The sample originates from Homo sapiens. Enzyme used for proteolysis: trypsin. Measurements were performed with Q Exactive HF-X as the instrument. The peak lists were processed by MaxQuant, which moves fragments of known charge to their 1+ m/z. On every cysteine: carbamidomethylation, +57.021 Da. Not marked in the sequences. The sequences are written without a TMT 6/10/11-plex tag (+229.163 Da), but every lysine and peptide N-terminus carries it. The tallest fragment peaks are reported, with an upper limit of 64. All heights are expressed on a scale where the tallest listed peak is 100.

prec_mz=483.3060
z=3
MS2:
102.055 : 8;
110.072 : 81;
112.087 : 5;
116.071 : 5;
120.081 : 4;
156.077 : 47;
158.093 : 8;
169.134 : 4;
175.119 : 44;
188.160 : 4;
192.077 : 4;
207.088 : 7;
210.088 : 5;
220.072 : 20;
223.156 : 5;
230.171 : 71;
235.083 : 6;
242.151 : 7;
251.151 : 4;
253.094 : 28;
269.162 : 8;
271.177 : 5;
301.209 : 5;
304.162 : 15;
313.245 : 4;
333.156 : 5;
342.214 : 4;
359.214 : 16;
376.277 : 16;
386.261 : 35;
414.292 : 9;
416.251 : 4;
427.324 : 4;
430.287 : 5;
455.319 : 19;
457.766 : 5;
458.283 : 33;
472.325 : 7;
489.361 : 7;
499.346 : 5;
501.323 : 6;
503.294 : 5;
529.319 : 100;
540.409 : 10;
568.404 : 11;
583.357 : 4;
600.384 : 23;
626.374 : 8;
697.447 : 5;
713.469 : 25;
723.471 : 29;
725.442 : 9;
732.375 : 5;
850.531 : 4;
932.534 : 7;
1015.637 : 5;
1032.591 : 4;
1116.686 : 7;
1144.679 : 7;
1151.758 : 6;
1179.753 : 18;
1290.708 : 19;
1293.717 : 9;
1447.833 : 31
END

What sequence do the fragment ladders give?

The 3+ precursor at m/z 483.3060 corresponds to a neutral mass of 1446.896 Da.

y ladder (C-terminus first), start = water + proton (19.018):
y1 156.077: +137.059 = H
y2 269.162: +113.085 = L/I
y4 723.471: +454.309 = a gap consistent with K(+229.16) + P
Subtract the last y ion from the whole peptide (MH+): 724.43 = a stretch of undetermined residues

b ions: N-terminus first, starting mass one proton (1.007):
b1 359.214: +358.207 = E with the terminal +229.16
b2 458.283: +99.069 = V
b3 529.319: +71.036 = A
b4 626.374: +97.055 = P
b5 725.442: +99.068 = V
b7 1179.753: +454.311 = a gap consistent with K(+229.16) + P
Step from the last b ion to MH+ less water: 250.14 = a gap consistent with H + L/I

These singly charged ions give only part of the sequence: EVAPV<gap 454.311>LH. L = Leu or Ile.

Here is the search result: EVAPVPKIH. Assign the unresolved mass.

PK(tmt) accounts for the 454.311 gap (calc. 454.311).
The whole peptide comes to 1446.896 Da, against 1446.896 measured.

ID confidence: almost certain, 99%
Peak annotations: {"imm. E": 102.055, "imm. H": 110.072, "y1": 156.077, "intact tag": 230.171, "y2-H2O": 251.151, "y2": 269.162, "b1": 359.214, "a2": 430.287, "b2": 458.283, "a3": 501.323, "b3": 529.319, "int. PKI": 568.404, "b4": 626.374, "a5": 697.447, "y4": 723.471, "b5": 725.442, "a7": 1151.758, "b7": 1179.753}